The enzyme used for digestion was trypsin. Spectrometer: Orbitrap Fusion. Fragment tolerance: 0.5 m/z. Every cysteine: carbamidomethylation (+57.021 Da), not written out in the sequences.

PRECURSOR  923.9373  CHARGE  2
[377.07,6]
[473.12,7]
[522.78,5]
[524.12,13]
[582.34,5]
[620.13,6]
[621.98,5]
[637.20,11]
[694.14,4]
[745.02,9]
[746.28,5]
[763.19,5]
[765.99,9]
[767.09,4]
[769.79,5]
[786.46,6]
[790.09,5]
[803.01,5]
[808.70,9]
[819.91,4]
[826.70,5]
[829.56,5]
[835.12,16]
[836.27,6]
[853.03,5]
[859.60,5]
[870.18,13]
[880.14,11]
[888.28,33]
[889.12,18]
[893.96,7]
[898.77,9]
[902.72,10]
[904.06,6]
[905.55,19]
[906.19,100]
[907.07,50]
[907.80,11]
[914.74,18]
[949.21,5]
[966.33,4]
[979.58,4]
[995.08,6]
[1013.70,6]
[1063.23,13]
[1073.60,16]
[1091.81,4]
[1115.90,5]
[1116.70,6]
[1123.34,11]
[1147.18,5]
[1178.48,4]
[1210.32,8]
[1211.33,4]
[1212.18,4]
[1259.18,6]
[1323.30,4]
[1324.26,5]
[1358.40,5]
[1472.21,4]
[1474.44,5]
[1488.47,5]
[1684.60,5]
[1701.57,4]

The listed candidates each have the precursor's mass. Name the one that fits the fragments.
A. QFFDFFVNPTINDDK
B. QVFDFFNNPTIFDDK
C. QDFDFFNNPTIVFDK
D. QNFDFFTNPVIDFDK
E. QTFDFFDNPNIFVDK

B.

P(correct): 0.99
Ion assignments: 377.07: y3, 524.12: y4, 835.12: y7, 949.21: y8, 1063.23: y9, 473.12: b4-NH3, 880.14: b7-H2O, 637.20: b5 or y5, 914.74: parent-H2O++, 836.27: y7 M+1